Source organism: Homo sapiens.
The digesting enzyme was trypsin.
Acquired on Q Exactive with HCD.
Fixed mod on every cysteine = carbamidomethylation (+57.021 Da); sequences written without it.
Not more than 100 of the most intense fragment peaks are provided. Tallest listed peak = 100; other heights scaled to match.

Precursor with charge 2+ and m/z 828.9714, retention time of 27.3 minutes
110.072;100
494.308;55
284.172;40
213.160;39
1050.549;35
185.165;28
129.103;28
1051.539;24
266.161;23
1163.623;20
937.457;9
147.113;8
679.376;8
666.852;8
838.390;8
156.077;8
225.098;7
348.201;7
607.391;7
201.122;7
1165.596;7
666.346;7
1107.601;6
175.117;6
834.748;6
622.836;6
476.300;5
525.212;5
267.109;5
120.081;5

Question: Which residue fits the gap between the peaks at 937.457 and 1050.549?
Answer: The step is 113.092; leucine or isoleucine (L/I) has residue mass 113.084 and matches it.

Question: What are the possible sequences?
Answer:
- LVISHEEELIPLHK: almost certain

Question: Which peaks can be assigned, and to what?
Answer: 110.072 -> imm. H, 129.103 -> y1-H2O, 147.113 -> y1, 185.165 -> a2, 201.122 -> internal IS, 213.160 -> b2, 225.098 -> internal SH, 266.161 -> y2-H2O, 267.109 -> internal HE, 284.172 -> y2, 348.201 -> internal PLH, 476.300 -> y4-H2O, 494.308 -> y4, 607.391 -> y5, 622.836 -> y10 2+, 666.346 -> y11 2+, 666.852 -> y11 2+ M+1, 679.376 -> b6, 937.457 -> b8, 1050.549 -> b9, 1107.601 -> y9, 1163.623 -> b10

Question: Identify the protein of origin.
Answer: Chromodomain-helicase-DNA-binding protein 1 (CHD1, O14646), residues 1213 to 1226.

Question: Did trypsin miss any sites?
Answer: None.

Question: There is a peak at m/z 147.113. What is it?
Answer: It is y1 at m/z 147.113: the last residue (K), charge 1+.